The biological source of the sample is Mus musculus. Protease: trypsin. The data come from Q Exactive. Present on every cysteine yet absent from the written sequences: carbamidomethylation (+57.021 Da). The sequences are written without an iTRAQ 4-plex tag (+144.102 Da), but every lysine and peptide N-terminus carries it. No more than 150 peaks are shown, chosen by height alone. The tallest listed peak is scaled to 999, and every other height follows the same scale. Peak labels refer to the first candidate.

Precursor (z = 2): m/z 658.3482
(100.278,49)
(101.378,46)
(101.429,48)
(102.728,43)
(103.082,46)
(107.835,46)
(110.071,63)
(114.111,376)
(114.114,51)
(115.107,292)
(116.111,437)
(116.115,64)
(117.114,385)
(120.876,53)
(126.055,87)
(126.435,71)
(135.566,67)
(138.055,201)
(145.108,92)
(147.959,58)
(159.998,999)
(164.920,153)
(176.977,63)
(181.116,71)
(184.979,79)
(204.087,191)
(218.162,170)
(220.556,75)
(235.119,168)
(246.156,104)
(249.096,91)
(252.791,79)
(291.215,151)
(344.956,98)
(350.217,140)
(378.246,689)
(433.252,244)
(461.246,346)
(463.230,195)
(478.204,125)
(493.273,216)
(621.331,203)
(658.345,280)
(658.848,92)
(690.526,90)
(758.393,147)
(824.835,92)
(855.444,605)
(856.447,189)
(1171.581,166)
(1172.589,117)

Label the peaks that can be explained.
378.25 = y2, 855.44 = y6, 116.11 = reporter, 117.11 = reporter, 114.11 = reporter, 461.25 = b3, 115.11 = reporter, 658.35 = prec++, 433.25 = a3, 493.27 = y3, 621.33 = y4, 856.45 = y6 isotope, 218.16 = a1, 235.12 = int PH, 291.22 = y1, 758.39 = y5, 478.20 = int PHQD, 246.16 = b1, 658.85 = prec++ isotope, 145.11 = whole tag, 116.12 = reporter, 110.07 = imm H, 114.11 = reporter

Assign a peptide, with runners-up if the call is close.
TSQPHQDSK [99%]

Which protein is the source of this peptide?
Coiled coil domain containing 200 (Ccdc200, A0A1B0GSX1), residues 45 to 53.

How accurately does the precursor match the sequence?
The mass error is +3.6 ppm, as the calculated m/z is 658.3459.

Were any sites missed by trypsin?
Zero.

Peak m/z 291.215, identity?
m/z 291.215 represents y1, namely the last residue (K), charge 1+.